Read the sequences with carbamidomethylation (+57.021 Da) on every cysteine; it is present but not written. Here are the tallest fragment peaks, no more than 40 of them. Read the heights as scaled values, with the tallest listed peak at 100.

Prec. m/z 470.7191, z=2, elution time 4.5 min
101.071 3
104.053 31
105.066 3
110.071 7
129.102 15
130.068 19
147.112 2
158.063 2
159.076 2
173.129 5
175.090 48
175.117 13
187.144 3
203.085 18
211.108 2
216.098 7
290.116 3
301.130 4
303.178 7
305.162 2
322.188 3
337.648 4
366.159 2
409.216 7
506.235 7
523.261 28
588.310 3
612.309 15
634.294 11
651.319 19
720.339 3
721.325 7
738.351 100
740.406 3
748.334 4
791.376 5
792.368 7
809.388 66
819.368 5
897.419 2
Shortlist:
#1 MASQNSFR [0.99]
Modifications: none
Monoisotopic mass: 939.4233 Da
Mass error: +0.4 ppm
Share of listed intensity explained: 78%
Backbone bonds with an ion: 7 of 7
Precursor neutral mass: 939.424 Da
Labelled peaks: 101.071 = imm(Q), 104.053 = imm(M), 159.076 = AS internal, 175.090 = a2, 175.117 = y1, 203.085 = b2, 216.098 = SQ internal, 290.116 = b3, 305.162 = y2-NH3, 322.188 = y2, 409.216 = y3, 506.235 = y4-NH3, 523.261 = y4, 634.294 = y5-NH3, 651.319 = y5, 720.339 = y6-H2O, 721.325 = y6-NH3, 738.351 = y6, 791.376 = y7-H2O, 792.368 = y7-NH3, 809.388 = y7

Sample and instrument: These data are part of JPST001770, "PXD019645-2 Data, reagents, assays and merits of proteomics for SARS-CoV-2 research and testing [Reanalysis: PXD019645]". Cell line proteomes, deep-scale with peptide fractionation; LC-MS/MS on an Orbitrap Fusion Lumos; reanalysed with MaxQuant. Digestion: trypsin. The peptides were measured on Orbitrap Fusion Lumos.